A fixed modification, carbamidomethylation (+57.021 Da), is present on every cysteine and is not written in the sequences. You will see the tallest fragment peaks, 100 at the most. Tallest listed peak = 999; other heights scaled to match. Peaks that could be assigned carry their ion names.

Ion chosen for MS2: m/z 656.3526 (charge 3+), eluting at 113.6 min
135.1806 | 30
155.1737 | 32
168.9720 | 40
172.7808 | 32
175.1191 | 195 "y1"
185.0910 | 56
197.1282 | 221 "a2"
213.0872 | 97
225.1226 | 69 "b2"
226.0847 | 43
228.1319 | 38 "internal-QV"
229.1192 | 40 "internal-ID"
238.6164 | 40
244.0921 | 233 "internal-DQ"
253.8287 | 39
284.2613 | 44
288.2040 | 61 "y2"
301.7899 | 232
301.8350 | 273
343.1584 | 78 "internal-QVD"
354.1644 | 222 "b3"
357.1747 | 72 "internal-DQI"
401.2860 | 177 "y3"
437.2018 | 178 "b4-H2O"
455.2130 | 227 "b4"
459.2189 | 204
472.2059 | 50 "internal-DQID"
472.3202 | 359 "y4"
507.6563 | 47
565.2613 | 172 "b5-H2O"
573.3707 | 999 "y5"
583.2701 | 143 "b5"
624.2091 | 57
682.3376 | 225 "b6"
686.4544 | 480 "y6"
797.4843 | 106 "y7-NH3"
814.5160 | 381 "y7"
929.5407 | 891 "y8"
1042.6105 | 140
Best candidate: [Gln->pyro-Glu]-QLETQVDQIDQLTALIR (0.99)
Modified residues: cyclisation to pyroglutamate on the N-terminus; Elemental formula: C85H143N23O30; Monoisotopic mass: 1966.0371 Da; Intensity explained: 80%; Backbone bonds with an ion: 13 of 16; Observed mass: 1966.036 Da; Stretches of unproven order: Q1-L2, D7-I9

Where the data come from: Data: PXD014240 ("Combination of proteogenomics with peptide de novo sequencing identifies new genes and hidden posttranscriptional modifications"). The sample comes from Sordaria macrospora. Recorded for this sample: strain: R19027 (wild type); genotype: wild type; genome: PRJNA391581; material: mycelium; time: 7 days; medium: BMM liquid medium; method: trypsin digestion, pH 8. Protein digestion was performed with trypsin.